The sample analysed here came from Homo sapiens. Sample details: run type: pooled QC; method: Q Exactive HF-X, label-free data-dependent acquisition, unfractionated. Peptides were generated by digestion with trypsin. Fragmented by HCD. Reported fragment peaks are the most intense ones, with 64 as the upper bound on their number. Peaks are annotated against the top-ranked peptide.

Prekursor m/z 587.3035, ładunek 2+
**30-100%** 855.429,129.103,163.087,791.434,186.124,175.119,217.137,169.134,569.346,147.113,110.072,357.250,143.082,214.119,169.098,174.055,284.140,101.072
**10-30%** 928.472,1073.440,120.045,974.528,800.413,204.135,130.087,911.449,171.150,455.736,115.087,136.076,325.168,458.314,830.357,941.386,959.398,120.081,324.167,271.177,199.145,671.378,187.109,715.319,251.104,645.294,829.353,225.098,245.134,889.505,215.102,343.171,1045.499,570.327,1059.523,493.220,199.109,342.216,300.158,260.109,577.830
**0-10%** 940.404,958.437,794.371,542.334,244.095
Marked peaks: 147.11 y1 +K; 357.25 y3 +PL; 542.33 y5 +GQ; 671.38 y6 +E; 800.41 y7 +E; 928.47 y8 +Q; 1059.52 y9 +M; 245.13 b2 +IM; 129.10 y1-18; 130.09 y1-17; 911.45 y8-17; 455.74 y8-18^2; 217.14 a2; 101.07 Q immonium
ID: IMQEEGQPLK with an M+1 precursor
Confidence: 90%
PTMs: none
Chemical formula: C50H85N13O17S
Explained intensity: 26%
Bond coverage: 7 of 9
Neutral mass: 1172.592 Da (M+1 peak)
Order not shown by the fragments: G6-Q7, P8-L9